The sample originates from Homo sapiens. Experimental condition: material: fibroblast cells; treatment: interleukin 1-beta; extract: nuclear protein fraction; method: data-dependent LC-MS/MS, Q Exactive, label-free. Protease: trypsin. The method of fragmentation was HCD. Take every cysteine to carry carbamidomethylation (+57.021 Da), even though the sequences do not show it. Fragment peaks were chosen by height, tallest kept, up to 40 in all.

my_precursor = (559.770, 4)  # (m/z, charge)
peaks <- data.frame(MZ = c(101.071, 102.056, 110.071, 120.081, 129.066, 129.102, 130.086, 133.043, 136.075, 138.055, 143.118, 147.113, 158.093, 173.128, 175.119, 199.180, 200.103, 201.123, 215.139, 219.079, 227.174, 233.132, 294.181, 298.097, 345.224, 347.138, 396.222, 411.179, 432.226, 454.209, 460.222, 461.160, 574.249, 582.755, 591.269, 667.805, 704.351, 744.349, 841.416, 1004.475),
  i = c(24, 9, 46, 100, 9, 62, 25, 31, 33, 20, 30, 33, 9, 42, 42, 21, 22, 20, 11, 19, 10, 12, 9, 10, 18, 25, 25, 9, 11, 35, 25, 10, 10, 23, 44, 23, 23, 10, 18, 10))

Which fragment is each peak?
101.071 a2 | 102.056 imm. E | 110.071 imm. H | 120.081 imm. F | 129.066 b2 | 129.102 y1-H2O | 130.086 y1-NH3 | 133.043 imm. C(cam) | 136.075 imm. Y | 147.113 y1 | 173.128 internal SL-CO | 199.180 internal II-CO | 200.103 b3 | 201.123 internal SL | 219.079 internal AM(ox) | 227.174 internal II | 294.181 y2 | 298.097 internal HC | 347.138 b4 | 396.222 b5-CH4SO | 411.179 internal LHC | 432.226 a5 | 454.209 y3 | 460.222 b5 | 461.160 internal CYH | 574.249 y4-NH3 | 582.755 y8²⁺ | 591.269 y4 | 667.805 y10²⁺ | 704.351 y5 | 841.416 y6 | 1004.475 y7

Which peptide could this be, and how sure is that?
GAAM(ox)IIESLGLCYHLHCFK
Reliability: 0.90
Not ruled out: none

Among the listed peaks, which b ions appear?
b2, b3, b4 and b5.

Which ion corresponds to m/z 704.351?
The peak at m/z 704.351 belongs to y5, i.e. the last 5 residues (LHCFK), charge 1+.

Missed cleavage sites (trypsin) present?
Count: 0.